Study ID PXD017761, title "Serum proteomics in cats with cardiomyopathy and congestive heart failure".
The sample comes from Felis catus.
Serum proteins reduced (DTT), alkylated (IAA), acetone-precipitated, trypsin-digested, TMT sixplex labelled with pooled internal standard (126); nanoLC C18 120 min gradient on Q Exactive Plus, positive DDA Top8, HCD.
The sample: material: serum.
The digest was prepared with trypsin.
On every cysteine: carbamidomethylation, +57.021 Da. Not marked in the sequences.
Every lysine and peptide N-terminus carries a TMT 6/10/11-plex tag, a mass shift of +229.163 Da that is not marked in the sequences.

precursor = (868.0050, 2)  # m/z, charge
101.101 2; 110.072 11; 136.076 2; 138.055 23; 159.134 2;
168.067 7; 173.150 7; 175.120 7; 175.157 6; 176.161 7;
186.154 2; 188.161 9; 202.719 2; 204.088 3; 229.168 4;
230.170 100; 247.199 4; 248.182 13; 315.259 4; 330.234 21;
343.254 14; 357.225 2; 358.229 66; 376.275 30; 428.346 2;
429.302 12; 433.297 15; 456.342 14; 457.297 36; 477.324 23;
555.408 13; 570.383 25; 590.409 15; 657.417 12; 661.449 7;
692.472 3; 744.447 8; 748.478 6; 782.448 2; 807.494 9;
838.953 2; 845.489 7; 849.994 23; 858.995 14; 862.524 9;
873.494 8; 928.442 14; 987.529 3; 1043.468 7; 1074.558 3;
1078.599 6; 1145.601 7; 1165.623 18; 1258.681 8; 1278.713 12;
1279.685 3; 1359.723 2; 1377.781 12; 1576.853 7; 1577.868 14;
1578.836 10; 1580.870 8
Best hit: QVLSSENSALTK (0.99)
Modified residues: only the fixed ones
Formula: C69[13C]8H133N17[15N]2O25
Calculated mass: 1733.9929 Da
Mass error: +1.5 ppm
Backbone bonds with an ion: 11 of 11
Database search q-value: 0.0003
Protein: Complement C3 (C3, A0ABI8ASK7)
Protein's organism: Felis catus
Stretches of unproven order: none
Marked peaks: y1 at 376.275, y2 at 477.324, y3 at 590.409, y4 at 661.449, y5 at 748.478, y6 at 862.524, y8 at 1078.599, y9 at 1165.623, y10 at 1278.713, y11 at 1377.781, b1 at 358.229, b2 at 457.297, b3 at 570.383, b4 at 657.417, b5 at 744.447, b6 at 873.494, b7 at 987.529, b8 at 1074.558, b9 at 1145.601, b10 at 1258.681, b11 at 1359.723, y6-NH3 at 845.489, a1 at 330.234, a2 at 429.302, p-H2O^2 at 858.995, cleaved tag at 230.170